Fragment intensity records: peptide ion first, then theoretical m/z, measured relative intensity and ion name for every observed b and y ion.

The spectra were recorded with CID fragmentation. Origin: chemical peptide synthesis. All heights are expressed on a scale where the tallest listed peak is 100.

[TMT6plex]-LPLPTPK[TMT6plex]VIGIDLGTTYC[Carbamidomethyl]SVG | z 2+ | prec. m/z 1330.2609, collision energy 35
422.170 4 y4+
440.307 4 b2+
553.391 31 b3+
585.234 3 y5+
650.444 2 b4+
686.281 2 y6+
737.992 17 b10++
751.492 34 b5+
787.329 2 y7+
794.534 27 b11++
844.351 6 y8+
848.544 3 b6+
852.047 100 b12++
906.492 4 y15++
908.589 34 b13++
937.100 20 b14++
955.019 6 y16++
957.435 24 y9+
987.624 27 b15++
1005.543 2 y17++
1038.148 20 b16++
1054.069 22 y18++
1072.462 7 y10+
1110.611 42 y19++
1119.679 29 b17++
1159.137 56 y20++
1185.546 15 y11+
1199.695 54 b18++
1205.802 27 b7+
1242.567 13 y12+
1243.211 71 b19++
1292.745 80 b20++
1304.871 31 b8+
1355.651 4 y13+
1417.955 56 b9+
1454.720 2 y14+
1474.976 19 b10+
1588.060 43 b11+
1703.087 61 b12+
1811.977 4 y15+
1816.171 16 b13+
1873.193 5 b14+
1909.030 31 y16+
1974.240 3 b15+

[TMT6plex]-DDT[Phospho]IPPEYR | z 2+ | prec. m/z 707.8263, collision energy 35
338.182 26 y2+
345.197 7 b1+
460.224 15 b2+
467.225 2 y3+
478.218 3 y7++
535.731 1 y8++
564.278 4 y4+
641.238 9 b3+
661.330 100 y5+
754.322 5 b4+
774.414 36 y6+
851.375 1 b5+
955.428 4 y7+
1070.455 4 y8+
1077.470 14 b7+
1240.534 2 b8+

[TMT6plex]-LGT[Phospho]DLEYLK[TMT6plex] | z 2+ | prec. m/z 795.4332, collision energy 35
343.254 8 b1+
376.276 25 y1+
400.276 5 b2+
489.360 15 y2+
581.290 5 b3+
652.423 47 y3+
696.317 39 b4+
781.466 24 y4+
809.401 9 b5+
894.550 80 y5+
938.443 28 b6+
1009.577 100 y6+
1101.507 10 b7+
1214.591 12 b8+
1247.612 5 y8+

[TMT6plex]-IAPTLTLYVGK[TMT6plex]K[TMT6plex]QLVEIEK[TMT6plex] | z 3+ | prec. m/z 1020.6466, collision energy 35
343.254 11 b1+
376.276 34 y1+
414.291 19 b2+
505.318 9 y2+
544.332 3 y7++
612.392 5 b4+
618.402 12 y3+
722.961 5 y8++
725.476 11 b5+
747.445 16 y4+
808.513 11 b11++
826.524 12 b6+
846.513 16 y5+
901.590 19 y9++
930.100 48 y10++
939.608 16 b7+
959.597 19 y6+
979.635 19 y11++
987.142 44 b12++
1051.171 12 b13++
1061.166 14 y12++
1087.656 11 y7+
1102.671 11 b8+
1107.713 19 b14++
1117.708 11 y13++
1157.247 27 b15++
1168.232 12 y14++
1201.739 11 b9+
1221.769 27 b16++
1224.774 11 y15++
1258.761 6 b10+
1275.298 6 y16++
1278.311 9 b17++
1323.824 100 y17++
1342.832 17 b18++
1359.343 33 y18++
1444.914 14 y8+
1802.172 3 y9+
1859.193 5 y10+
1958.262 2 y11+

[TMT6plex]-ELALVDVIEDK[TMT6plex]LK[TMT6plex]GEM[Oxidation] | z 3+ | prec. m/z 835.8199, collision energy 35
543.334 25 b3+
590.362 100 y6++
656.418 50 b4+
755.486 25 b5+
818.473 75 y10++
842.500 25 b11++
870.513 100 b6+
899.042 50 b12++
969.582 25 b7+
1074.124 25 y15++
1326.735 75 b10+

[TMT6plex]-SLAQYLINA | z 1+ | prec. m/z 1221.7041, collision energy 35
430.266 5 y4+
501.323 10 b3+
629.382 28 b4+
792.425 55 y7+
905.509 98 y8+
1018.613 100 b7+
1132.656 41 b8+

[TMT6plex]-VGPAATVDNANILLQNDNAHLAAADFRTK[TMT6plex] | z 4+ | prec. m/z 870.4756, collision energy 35
322.857 2 y6+++
329.239 4 b1+
376.276 6 y1+
390.750 46 y4++
477.323 4 y2+
519.301 4 y7++
554.350 15 b4+
554.819 13 y8++
591.646 9 y14+++
611.361 15 y9++
625.387 24 b5+
634.332 11 y15+++
672.027 20 y16+++
679.891 19 y10++
709.722 35 y17+++
715.409 13 y11++
726.435 9 b6+
772.431 26 y12++
780.493 19 y4+
785.431 4 y19+++
809.110 4 y20+++
825.503 20 b7+
829.944 33 y13++
847.124 11 y21+++
885.466 6 y22+++
886.966 78 y14++
895.520 4 y5+
918.489 7 y23+++
940.530 13 b8+
950.995 72 y15++
952.172 19 y24+++
975.851 7 y25+++
1007.537 96 y16++
1031.881 7 y27+++
1035.209 7 b28+++
1037.594 2 y7+
1050.888 4 y28+++
1054.573 9 b9+
1064.079 100 y17++
1108.631 19 y8+
1120.621 9 y18++
1125.610 7 b10+
1129.590 6 b20++
1177.643 28 y19++
1186.132 7 b21++
1221.715 9 y9+
1239.653 17 b11+
1270.183 2 y21++
1350.201 46 b25++
1352.737 19 b12+
1465.821 9 b13+
1578.905 6 b14+
1821.007 2 b16+

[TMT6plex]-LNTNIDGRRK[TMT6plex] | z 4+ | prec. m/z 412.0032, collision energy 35
230.164 32 y3+++
249.171 100 y4+++
266.692 2 y2++
287.514 33 y5+++
325.208 10 y6+++
343.254 5 b1+
344.743 3 y3++
363.223 5 y7+++
373.253 12 y4++
376.276 14 y1+
396.905 28 y8+++
423.912 18 b9+++
430.767 31 y5++
434.919 2 y9+++
457.297 9 b2+
487.309 22 y6++
532.377 2 y2+
544.330 5 y7++
557.314 2 b8++
558.345 7 b3+
672.388 20 b4+
785.472 5 b5+
900.499 12 b6+

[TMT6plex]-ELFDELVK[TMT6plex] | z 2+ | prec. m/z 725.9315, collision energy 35
359.213 48 b1+
376.276 54 y1+
472.297 32 b2+
475.344 29 y2+
588.428 33 y3+
619.365 29 b3+
734.392 100 b4+
832.498 38 y5+
863.435 44 b5+
976.519 42 b6+
979.566 48 y6+
1075.587 44 b7+
1092.650 37 y7+

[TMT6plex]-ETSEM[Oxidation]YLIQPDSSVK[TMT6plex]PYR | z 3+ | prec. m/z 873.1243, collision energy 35
435.235 13 y3+
533.316 100 y7++
639.356 40 y9++
676.335 13 b4+
703.385 13 y10++
759.927 13 y11++
792.493 7 y4+
816.470 13 y12++
823.370 33 b5+
986.434 20 b6+
1065.625 13 y7+
1092.069 13 b15++
1099.518 20 b7+
1212.602 13 b8+
1222.127 7 b17++
1277.705 67 y9+
1340.661 7 b9+
1405.764 7 y10+
1552.740 7 b11+

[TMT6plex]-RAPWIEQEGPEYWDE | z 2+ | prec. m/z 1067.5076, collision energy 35
386.271 4 b1+
457.308 3 b2+
554.361 1 b3+
555.817 2 b7++
612.230 2 y4+
620.338 6 b8++
648.849 4 b9++
740.440 6 b4+
741.273 2 y5+
761.896 45 b11++
838.325 6 y6+
843.428 33 b12++
853.525 13 b5+
895.347 13 y7+
936.468 23 b13++
982.567 23 b6+
993.981 100 b14++
1024.389 4 y8+
1110.626 9 b7+
1152.448 2 y9+
1239.668 31 b8+
1281.491 2 y10+
1296.690 12 b9+
1393.743 1 b10+
1522.785 7 b11+
1677.707 2 y13+
1685.849 5 b12+
1748.744 1 y14+

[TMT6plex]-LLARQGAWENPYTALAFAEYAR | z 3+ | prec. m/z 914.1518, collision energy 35
342.242 2 b4++
343.254 8 b1+
409.219 10 y3+
414.206 4 y7++
434.782 2 b6++
456.338 6 b2+
470.301 2 b7++
470.748 4 y8++
506.267 2 y9++
527.375 6 b3+
538.262 6 y4+
563.340 12 b8++
609.299 12 y5+
627.861 29 b9++
638.322 4 y11++
683.477 6 b4+
684.883 100 b10++
686.848 10 y12++
733.409 24 b11++
743.870 6 y13++
756.367 41 y6+
808.391 4 y14++
811.535 8 b5+
814.941 22 b12++
827.405 39 y7+
865.465 37 b13++
868.557 12 b6+
901.431 29 y15++
936.949 4 y16++
939.594 6 b7+
940.489 33 y8+
957.525 35 b15++
965.460 6 y17++
993.044 20 b16++
1011.526 24 y9+
1029.489 6 y18++
1066.578 12 b17++
1102.097 8 b18++
1107.540 2 y19++
1112.573 33 y10+
1125.673 6 b8+
1143.059 8 y20++
1166.618 27 b19++
1248.150 6 b20++
1254.716 10 b9+
1275.637 12 y11+
1283.668 24 b21++
1368.759 18 b10+
1372.690 37 y12+
1486.733 16 y13+

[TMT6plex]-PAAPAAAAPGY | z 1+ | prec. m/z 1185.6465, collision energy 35
398.260 7 b2+
469.297 18 b3+
566.350 1 b4+
637.387 9 b5+
708.424 18 b6+
717.357 5 y8+
779.461 44 b7+
788.394 1 y9+
850.498 100 b8+
859.431 4 y10+
947.551 5 b9+
1004.573 9 b10+